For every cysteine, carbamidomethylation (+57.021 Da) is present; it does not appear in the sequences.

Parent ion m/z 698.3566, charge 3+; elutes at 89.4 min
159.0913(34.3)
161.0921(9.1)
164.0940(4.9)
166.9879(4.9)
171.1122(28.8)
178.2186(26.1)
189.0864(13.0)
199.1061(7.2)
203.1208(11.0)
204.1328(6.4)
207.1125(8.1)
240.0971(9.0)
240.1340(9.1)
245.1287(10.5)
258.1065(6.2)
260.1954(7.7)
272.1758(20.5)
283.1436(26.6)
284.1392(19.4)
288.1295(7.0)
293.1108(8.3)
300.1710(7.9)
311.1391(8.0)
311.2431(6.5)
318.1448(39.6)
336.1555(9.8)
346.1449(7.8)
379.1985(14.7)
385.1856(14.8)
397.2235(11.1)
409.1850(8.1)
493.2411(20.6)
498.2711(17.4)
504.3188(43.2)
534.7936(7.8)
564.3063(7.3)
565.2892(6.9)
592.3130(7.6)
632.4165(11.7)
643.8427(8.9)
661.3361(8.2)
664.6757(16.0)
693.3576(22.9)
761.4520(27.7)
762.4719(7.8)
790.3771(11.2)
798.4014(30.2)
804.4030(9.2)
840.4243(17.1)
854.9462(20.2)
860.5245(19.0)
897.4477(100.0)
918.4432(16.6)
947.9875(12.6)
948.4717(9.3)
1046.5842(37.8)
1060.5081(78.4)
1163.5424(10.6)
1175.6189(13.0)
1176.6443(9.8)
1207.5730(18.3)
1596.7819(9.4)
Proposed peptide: TPWLYEQEGEVEKPFIK [99%]
Modified residues: none; Share of listed intensity explained: 39%; Backbone bonds with an ion: 14 of 16; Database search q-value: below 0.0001; Source protein: Pericentriolar material 1 protein (PCM1, Q15154); Organism: Homo sapiens; Precursor neutral mass: 2092.048 Da; Residues the ladder does not order: G9-E10, I16-K17
Assignments: 159.0913: W immonium, 171.1122: a2, 199.1061: b2, 204.1328: y3^2, 260.1954: y2, 385.1856: b3, 397.2235: internal-PWL, 498.2711: b4, 504.3188: y4, 632.4165: y5, 643.8427: y11-NH3^2, 661.3361: b5, 664.6757: y16^3, 761.4520: y6, 790.3771: b6, 798.4014: y13^2, 854.9462: y14^2, 860.5245: y7, 918.4432: b7, 947.9875: y15^2, 1046.5842: y9, 1175.6189: y10
Likely interfering peptide: TSFYGFTVNTMK [z=2] - 189.0864: b2, 336.1555: b3, 379.1985: y3, 493.2411: y4, 592.3130: y5, 693.3576: y6, 840.4243: y7, 897.4477: y8, 1060.5081: y9

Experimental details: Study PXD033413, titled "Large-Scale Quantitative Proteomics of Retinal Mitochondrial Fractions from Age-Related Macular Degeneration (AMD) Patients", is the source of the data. Origin (species): Homo sapiens. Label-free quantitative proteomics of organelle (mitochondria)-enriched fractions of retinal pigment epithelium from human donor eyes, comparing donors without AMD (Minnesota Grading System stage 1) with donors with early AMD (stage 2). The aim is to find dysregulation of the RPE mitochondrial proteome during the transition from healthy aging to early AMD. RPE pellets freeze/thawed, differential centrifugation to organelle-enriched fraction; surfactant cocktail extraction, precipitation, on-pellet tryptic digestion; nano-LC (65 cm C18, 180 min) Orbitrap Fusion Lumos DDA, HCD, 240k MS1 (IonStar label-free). Proteins were subjected to digestion with trypsin. Data acquired on Orbitrap Fusion Lumos.